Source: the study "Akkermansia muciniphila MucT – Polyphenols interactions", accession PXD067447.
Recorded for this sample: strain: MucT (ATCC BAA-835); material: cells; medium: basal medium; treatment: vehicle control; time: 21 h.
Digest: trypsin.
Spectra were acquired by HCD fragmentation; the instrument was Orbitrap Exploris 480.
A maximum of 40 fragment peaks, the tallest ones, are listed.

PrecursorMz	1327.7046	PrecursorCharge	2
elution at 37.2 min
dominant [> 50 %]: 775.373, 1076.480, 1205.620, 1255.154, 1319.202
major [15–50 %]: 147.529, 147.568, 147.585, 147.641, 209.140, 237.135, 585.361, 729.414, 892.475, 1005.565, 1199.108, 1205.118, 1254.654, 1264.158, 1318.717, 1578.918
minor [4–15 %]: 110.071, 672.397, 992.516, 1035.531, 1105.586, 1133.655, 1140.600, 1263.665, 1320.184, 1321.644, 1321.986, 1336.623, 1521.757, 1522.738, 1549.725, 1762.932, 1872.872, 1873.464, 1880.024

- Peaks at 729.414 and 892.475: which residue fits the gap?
  The step is 163.061; tyrosine (Y) has residue mass 163.063 and matches it.

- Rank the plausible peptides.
  1. GGIREFDWDFIGKKIYGSPIEVK (0.99)

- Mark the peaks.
  585.36 (y5); 672.40 (y6); 729.41 (y7); 892.48 (y8); 1005.57 (y9); 1133.66 (y10); 1578.92 (y14); 1880.02 (y16); 775.37 (b7); 1076.48 (b9); 1336.62 (b11); 1521.76 (b13); 1762.93 (b15); 1035.53 (b18^2); 1140.60 (b20^2); 1205.12 (b21^2); 1254.65 (b22^2); 1205.62 (y20-17^2); 1318.72 (prec-18^2); 1319.20 (prec-17^2); 1255.15 (b22^2 M+1)

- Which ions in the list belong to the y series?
  y5, y6, y7, y8, y9, y10, y14 and y16.

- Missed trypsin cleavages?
  3: after R4, K13 and K14.

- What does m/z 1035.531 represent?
  The ion at m/z 1035.531 is b18^2, corresponding to the first 18 residues (GGIREFDWDFIGKKIYGS), charge 2+.